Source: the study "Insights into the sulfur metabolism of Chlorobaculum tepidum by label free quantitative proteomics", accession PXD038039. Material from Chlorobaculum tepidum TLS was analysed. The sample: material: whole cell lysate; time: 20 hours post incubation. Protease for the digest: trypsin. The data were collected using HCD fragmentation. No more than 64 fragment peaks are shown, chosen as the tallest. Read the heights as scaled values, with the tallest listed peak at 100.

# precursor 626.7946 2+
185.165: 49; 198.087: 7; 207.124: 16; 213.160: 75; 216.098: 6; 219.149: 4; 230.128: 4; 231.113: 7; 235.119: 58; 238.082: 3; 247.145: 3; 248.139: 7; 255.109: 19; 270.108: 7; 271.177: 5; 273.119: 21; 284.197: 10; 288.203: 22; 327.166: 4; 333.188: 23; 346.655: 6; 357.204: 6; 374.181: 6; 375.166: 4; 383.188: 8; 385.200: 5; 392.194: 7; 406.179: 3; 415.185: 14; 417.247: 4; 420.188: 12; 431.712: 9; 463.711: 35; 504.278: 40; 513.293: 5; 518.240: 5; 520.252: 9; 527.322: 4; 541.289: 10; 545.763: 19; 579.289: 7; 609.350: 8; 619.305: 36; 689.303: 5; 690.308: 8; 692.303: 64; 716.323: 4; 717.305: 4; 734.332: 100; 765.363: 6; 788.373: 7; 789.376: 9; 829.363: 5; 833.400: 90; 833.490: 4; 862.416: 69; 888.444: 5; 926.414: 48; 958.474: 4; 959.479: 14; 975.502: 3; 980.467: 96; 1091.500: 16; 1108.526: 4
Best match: GSQFVDDSELR
How sure: 0.99
Modified residues: none | Elemental formula: C52H81N15O21 | Calculated monoisotopic mass: 1251.5731 Da | Mass error: +1.2 ppm | Explained intensity: 44% | Bond coverage: 8 of 10 | Organism: Chlorobaculum tepidum | Measured neutral mass: 1251.575 Da | Residues whose order the peaks leave open: G1-S2, L10-R11
Fragment matches: 198.087: int(SQ-18), 216.098: int(SQ), 219.149: int(FV-28), 247.145: int(FV), 255.109: b(3)-18, 271.177: y(2)-17, 273.119: b(3), 288.203: y(2), 392.194: a(4), 417.247: y(3), 420.188: b(4), 504.278: y(4), 545.763: y(9)-18^2, 619.305: y(5), 716.323: y(6)-18, 717.305: y(6)-17, 734.332: y(6), 833.400: y(7), 980.467: y(8), 1091.500: y(9)-17, 1108.526: y(9)